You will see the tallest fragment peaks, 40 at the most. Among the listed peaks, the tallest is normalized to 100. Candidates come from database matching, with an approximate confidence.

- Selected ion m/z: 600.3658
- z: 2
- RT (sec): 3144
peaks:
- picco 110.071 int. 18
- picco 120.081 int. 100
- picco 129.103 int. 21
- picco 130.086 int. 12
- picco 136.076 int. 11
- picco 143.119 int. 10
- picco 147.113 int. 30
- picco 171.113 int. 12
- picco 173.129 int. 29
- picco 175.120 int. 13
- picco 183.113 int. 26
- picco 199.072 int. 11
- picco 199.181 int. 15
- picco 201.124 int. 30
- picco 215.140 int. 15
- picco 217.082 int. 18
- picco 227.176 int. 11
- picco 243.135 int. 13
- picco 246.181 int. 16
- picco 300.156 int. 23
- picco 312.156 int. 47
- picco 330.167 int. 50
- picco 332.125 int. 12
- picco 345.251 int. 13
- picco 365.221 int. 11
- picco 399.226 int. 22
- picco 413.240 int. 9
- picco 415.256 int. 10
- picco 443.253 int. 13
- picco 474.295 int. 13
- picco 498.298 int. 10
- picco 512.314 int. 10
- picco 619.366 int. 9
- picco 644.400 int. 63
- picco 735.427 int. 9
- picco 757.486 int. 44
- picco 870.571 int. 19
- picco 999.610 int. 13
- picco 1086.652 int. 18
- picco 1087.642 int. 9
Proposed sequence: LSELLGIQ(deam)VVK (prob. 99%)
Mods: deamidation on Q8; Formula: C55H98N12O17; Calculated monoisotopic mass: 1198.7173 Da; Precursor mass error: -0.2 ppm
Identified fragments:
129.103 → y1-H2O
130.086 → y1-NH3
143.119 → internal-LG-CO
147.113 → y1
171.113 → internal-LG
173.129 → a2
183.113 → b2-H2O
199.072 → internal-SE-H2O
199.181 → internal-LL-CO
201.124 → b2
215.140 → internal-EL-CO
217.082 → internal-SE
227.176 → internal-LL
243.135 → internal-EL
246.181 → y2
300.156 → internal-GIQ(deam)
312.156 → b3-H2O
330.167 → b3
345.251 → y3
399.226 → internal-GIQ(deam)V
413.240 → internal-ELLG
415.256 → a4
443.253 → b4
474.295 → y4
644.400 → y6
757.486 → y7
870.571 → y8
999.610 → y9
1086.652 → y10

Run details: Peptides were generated by digestion with trypsin. Fragmented by HCD.